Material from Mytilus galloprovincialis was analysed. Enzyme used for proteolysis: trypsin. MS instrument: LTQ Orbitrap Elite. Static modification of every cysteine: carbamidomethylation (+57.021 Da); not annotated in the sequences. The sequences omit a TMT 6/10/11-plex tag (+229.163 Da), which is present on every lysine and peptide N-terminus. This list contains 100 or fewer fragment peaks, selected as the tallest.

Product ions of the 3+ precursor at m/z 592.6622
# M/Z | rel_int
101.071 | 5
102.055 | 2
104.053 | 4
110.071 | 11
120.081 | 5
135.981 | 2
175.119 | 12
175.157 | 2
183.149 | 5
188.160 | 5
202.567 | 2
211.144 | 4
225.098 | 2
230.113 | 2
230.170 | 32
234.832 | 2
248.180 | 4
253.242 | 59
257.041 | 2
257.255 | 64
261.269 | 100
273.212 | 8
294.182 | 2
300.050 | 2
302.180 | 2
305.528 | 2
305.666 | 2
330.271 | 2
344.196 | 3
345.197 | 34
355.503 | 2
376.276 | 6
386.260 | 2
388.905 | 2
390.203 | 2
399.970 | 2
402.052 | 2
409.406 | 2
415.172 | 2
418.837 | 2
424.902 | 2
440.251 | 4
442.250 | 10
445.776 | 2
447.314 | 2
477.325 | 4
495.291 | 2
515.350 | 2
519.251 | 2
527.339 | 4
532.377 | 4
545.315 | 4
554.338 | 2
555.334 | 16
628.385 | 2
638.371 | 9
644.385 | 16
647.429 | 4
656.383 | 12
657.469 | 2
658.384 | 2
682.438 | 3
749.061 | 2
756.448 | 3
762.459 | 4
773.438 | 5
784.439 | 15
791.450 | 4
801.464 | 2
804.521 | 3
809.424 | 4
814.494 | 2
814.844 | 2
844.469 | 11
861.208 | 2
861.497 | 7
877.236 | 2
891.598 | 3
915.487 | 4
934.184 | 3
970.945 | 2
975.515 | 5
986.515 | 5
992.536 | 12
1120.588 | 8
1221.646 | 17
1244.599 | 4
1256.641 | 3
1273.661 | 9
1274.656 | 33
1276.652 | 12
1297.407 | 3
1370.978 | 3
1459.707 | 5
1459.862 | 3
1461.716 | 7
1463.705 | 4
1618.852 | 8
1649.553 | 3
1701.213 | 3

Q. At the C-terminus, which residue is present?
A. Arginine [R].

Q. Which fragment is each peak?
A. y1 +R at 175.119, y2 +K at 532.377, y5 +AEE at 861.497, y6 +M at 992.536, y7 +Q at 1120.588, y8 +T at 1221.646, b1 +D at 345.197, b2 +P at 442.250, b3 +L at 555.334, b4 +T at 656.383, b5 +Q at 784.439, b6 +M at 915.487, b7 +A at 986.515, b9 +EE at 1244.599, y2-NH3 at 515.350, y4-NH3 at 773.438, y5-NH3 at 844.469, y6-NH3 at 975.515, b4-H2O at 638.371, a3 at 527.339, a4 at 628.385, a5 at 756.448, int(PLTQ) at 440.251, immonium Q at 101.071, immonium E at 102.055, immonium M at 104.053, cleaved tag at 230.170

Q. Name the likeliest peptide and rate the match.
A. DPLTQMAEEKR, probability 99%

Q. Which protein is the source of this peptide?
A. Septin 7 (MGAL_10B012631, A0A8B6EAT0), residues 478 to 488.

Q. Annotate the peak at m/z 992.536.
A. m/z 992.536, ion y6, the last 6 residues (MAEEKR), charge 1+.

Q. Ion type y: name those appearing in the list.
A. y1, y2, y5, y6, y7 and y8.

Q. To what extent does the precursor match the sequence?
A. Compared with the calculated m/z (592.6624), the error amounts to -0.3 ppm.